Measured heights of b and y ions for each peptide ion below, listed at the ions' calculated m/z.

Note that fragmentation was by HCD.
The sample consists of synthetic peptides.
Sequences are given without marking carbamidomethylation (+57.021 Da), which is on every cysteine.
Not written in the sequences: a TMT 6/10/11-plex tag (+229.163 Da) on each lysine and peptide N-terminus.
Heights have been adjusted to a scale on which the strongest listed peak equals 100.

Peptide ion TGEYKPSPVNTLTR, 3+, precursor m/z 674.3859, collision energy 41
175.119 [62] = y1
276.167 [11] = y2
331.218 [21] = b1
388.239 [13] = b2
389.251 [10] = y3
490.298 [11] = y4
517.282 [55] = b3
519.305 [80] = b5++
567.832 [5] = b6++
604.341 [12] = y5
611.348 [54] = b7++
659.874 [4] = b8++
671.406 [9] = y10++
680.345 [27] = b4
703.410 [5] = y6
709.408 [25] = b9++
752.938 [12] = y11++
766.430 [33] = b10++
800.462 [30] = y7
816.953 [9] = b11++
817.459 [8] = y12++
845.970 [9] = y13++
873.496 [3] = b12++
887.495 [12] = y8
924.019 [9] = b13++
984.547 [100] = y9
1037.603 [7] = b5
1221.688 [2] = b7
1341.805 [3] = y10

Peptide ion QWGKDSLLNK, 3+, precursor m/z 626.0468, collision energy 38
358.229 [55] = b1
376.276 [45] = y1
490.319 [45] = y2
537.311 [100] = b5++
544.308 [9] = b2
580.827 [27] = b6++
603.403 [27] = y3
637.369 [36] = b7++
666.916 [18] = y8++
693.911 [18] = b8++
750.932 [18] = b9++
759.956 [73] = y9++
803.519 [45] = y5
918.546 [9] = y6

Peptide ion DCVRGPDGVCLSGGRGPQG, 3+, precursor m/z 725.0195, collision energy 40
204.098 [7] = y2
301.151 [23] = y3
345.197 [32] = b1
358.172 [17] = y4
380.702 [23] = b4++
457.739 [3] = b6++
505.228 [32] = b2
514.273 [3] = y5
515.253 [100] = b7++
543.764 [14] = b8++
544.269 [6] = y11++
571.295 [6] = y6
593.298 [12] = b9++
604.296 [20] = b3
628.316 [18] = y7
673.313 [15] = b10++
715.348 [38] = y8
729.855 [6] = b11++
760.397 [3] = b4
773.371 [6] = b12++
785.381 [2] = y16++
801.882 [4] = b13++
828.432 [15] = y9
830.393 [7] = b14++
834.915 [2] = y17++
914.931 [8] = y18++
988.463 [18] = y10
1029.499 [7] = b7
1086.520 [2] = b8
1087.531 [5] = y11
1144.553 [34] = y12
1259.580 [2] = y13
1356.632 [3] = y14
1413.654 [5] = y15

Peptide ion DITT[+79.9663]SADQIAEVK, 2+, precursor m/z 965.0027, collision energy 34
345.197 [85] = b1
376.276 [100] = y1
458.281 [55] = b2
475.344 [57] = y2
559.329 [37] = b3
604.387 [32] = y3
675.424 [52] = y4
788.508 [20] = y5
1013.439 [7] = b7
1031.593 [19] = y7
1102.631 [16] = y8
1189.663 [31] = y9
1254.582 [4] = b9

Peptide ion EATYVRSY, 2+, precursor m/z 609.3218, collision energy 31
182.081 [19] = y1
269.113 [30] = y2
359.213 [38] = b1
425.214 [5] = y3
430.250 [17] = b2
475.269 [100] = b6++
518.785 [36] = b7++
524.283 [6] = y4
531.298 [39] = b3
687.346 [11] = y5
694.361 [100] = b4
788.394 [20] = y6
793.429 [67] = b5
859.431 [67] = y7

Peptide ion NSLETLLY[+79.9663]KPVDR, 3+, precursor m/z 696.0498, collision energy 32
175.119 [100] = y1
290.146 [31] = y2
344.213 [9] = b1
422.266 [13] = y5++
431.245 [7] = b2
486.267 [33] = y4
543.781 [6] = y6++
544.329 [7] = b3
600.323 [14] = y7++
656.865 [13] = y8++
673.372 [27] = b4
707.389 [24] = y9++
774.419 [19] = b5
800.941 [55] = b9++
828.452 [4] = y11++
843.525 [4] = y5
871.968 [8] = y12++
887.504 [12] = b6
899.002 [24] = b11++
956.515 [77] = b12++
1000.588 [4] = b7
1086.555 [5] = y6

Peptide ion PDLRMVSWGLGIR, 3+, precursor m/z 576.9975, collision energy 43
175.119 [57] = y1
288.203 [5] = y2
345.224 [6] = y3
356.221 [14] = b4++
421.741 [1] = b5++
442.250 [100] = b2
444.259 [1] = y8++
458.309 [5] = y4
471.276 [2] = b6++
514.792 [4] = b7++
515.330 [19] = y5
555.334 [11] = b3
587.829 [3] = y10++
607.831 [3] = b8++
636.342 [26] = b9++
644.371 [82] = y11++
692.884 [6] = b10++
701.409 [14] = y6
721.395 [12] = b11++
788.441 [30] = y7
887.510 [13] = y8
1018.550 [16] = y9
1271.677 [2] = b9

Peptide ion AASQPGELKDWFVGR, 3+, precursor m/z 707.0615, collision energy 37
175.119 [21] = y1
232.140 [12] = y2
301.207 [25] = b1
331.209 [8] = y3
372.244 [21] = b2
459.276 [21] = b3
478.277 [8] = y4
587.335 [54] = b4
625.366 [21] = y8++
664.357 [96] = y5
670.901 [12] = b9++
728.414 [100] = b10++
766.925 [38] = y11++
779.383 [8] = y6
821.454 [17] = b11++
830.954 [4] = y12++
870.452 [12] = b7
874.470 [12] = y13++
894.988 [17] = b12++
909.989 [17] = y14++
944.522 [4] = b13++
973.033 [17] = b14++
983.536 [29] = b8
1532.842 [8] = y11

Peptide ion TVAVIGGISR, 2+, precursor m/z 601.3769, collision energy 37
175.119 [72] = y1
262.151 [8] = y2
331.218 [56] = b1
430.286 [36] = b2
432.257 [6] = y4
489.278 [24] = y5
501.323 [73] = b3
600.392 [100] = b4
602.362 [28] = y6
701.430 [21] = y7
713.476 [34] = b5
770.497 [18] = b6
772.468 [56] = y8
827.519 [81] = b7
871.536 [60] = y9
940.603 [18] = b8

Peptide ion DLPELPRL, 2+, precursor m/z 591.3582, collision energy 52
132.102 [1] = y1
288.203 [3] = y2
345.197 [100] = b1
385.256 [26] = y3
458.281 [60] = b2
498.340 [7] = y4
555.334 [11] = b3
684.377 [24] = b4
724.435 [16] = y6
797.461 [2] = b5
837.519 [5] = y7

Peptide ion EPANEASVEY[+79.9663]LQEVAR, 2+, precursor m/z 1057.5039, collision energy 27
175.119 [11] = y1
246.156 [7] = y2
345.224 [12] = y3
359.213 [100] = b1
456.266 [3] = b2
474.267 [6] = y4
527.303 [7] = b3
602.326 [3] = y5
641.346 [6] = b4
715.410 [3] = y6
770.388 [12] = b5
841.425 [11] = b6
878.401 [15] = y15++
928.457 [6] = b7
958.439 [7] = y7
1027.526 [6] = b8
1087.482 [5] = y8
1156.568 [5] = b9
1186.550 [4] = y9
1273.582 [6] = y10
1344.620 [7] = y11
1473.662 [2] = y12
1512.682 [3] = b11
1587.705 [3] = y13
1755.795 [15] = y15
1939.889 [2] = b15

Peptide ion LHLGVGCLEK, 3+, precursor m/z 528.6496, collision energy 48
240.660 [22] = b2++
297.202 [8] = b3++
325.713 [29] = b4++
343.254 [61] = b1
376.276 [34] = y1
403.758 [3] = b6++
480.313 [100] = b2
505.318 [31] = y2
593.397 [11] = b3
618.402 [13] = y3
650.419 [19] = b4
749.487 [2] = b5
778.433 [2] = y4
806.509 [2] = b6
835.455 [4] = y5

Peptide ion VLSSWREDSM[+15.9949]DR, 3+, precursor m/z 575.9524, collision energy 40
175.119 [100] = y1
290.146 [12] = y2
329.239 [34] = b1
442.323 [25] = b2
479.787 [13] = b6++
524.213 [6] = y4
529.355 [29] = b3
544.309 [6] = b7++
601.822 [55] = b8++
616.387 [40] = b4
639.240 [3] = y5
645.338 [15] = b9++
768.283 [3] = y6
802.466 [7] = b5